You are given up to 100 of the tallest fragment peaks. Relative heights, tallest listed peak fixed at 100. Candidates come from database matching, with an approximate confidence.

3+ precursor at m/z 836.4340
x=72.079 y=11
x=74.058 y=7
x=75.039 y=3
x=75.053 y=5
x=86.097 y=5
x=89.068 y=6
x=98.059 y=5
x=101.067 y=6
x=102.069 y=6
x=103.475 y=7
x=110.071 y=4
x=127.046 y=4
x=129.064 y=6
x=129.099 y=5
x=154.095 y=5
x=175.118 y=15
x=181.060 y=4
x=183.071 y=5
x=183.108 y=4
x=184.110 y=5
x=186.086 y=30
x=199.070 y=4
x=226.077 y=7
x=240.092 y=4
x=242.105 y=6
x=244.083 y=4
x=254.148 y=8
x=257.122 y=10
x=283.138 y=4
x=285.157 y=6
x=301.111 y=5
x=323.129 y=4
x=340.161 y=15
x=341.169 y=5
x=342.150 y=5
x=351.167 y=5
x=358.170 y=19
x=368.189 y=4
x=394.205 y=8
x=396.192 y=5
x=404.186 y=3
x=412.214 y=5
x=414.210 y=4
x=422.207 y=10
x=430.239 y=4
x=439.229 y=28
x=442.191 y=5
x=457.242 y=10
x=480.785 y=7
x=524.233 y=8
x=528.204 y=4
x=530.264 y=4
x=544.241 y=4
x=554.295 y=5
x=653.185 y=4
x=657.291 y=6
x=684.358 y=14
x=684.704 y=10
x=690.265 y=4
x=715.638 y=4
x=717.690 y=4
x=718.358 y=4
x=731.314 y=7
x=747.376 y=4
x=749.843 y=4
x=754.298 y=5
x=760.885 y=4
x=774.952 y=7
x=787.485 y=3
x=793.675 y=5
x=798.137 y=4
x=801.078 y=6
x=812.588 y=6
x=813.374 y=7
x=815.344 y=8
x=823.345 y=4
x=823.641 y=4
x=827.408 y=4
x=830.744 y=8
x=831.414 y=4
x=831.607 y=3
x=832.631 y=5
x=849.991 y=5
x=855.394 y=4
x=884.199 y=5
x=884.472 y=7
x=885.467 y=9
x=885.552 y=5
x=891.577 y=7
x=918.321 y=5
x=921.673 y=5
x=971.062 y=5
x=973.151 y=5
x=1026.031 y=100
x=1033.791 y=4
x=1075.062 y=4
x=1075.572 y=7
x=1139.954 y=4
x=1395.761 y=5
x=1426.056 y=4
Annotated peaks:
- 175.12: y1+ +R
- 885.55: y9+
- 884.47: y17++
- 1026.03: y20++ +PGE
- 1075.57: y21++ +V
- 186.09: b2+ +GQ
- 257.12: b3+ +A
- 358.17: b4+ +T
- 457.24: b5+ +V
- 554.30: b6+ +P
- 340.16: b4-H2O+
- 439.23: b5-H2O+
- 830.74: parent-NH3+++
- 254.15: internal VPG
- 530.26: internal PEFGV
- 657.29: internal PGEPEF
- 72.08: V immonium
- 86.10: L/I immonium
- 110.07: H immonium
Proposed peptide: GQATVPGEPEFGVSEHVAGVLLSAR 90%
Elemental formula: C110H175N31O36 | Mass error: -0.6 ppm | Explained intensity: 41% | Bond coverage: 8 of 24 | From protein: DNA-binding protein (HFX_0632, I3R296) | Neutral mass: 2506.280 Da

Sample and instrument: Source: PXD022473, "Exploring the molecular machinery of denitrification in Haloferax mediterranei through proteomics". The sample analysed here came from Haloferax mediterranei ATCC 33500. Membrane pellet solubilised with Triton X-100, enriched by DEAE-Sepharose then Q-Sepharose; TCA precipitation, reduction, alkylation, trypsin in-solution digestion, C18 desalting; Agilent 1290 LC with AdvanceBio peptide mapping column, 6550 QTOF, positive ESI, Auto MS/MS top 20. The sample: strain: R-4 (ATCC 33500); material: membrane fraction (detergent micelles); genotype: wild type; treatment: anaerobic with 50 mM nitrate (denitrifying); time: 6 days anaerobic incubation; medium: 20% salt water with 0.5% yeast extract; extract: Triton X-100 solubilised membrane proteins; method: reversed-phase peptide LC, positive ESI QTOF, Auto MS/MS. enzyme=trypsin. Tandem mass spectra were obtained by CID.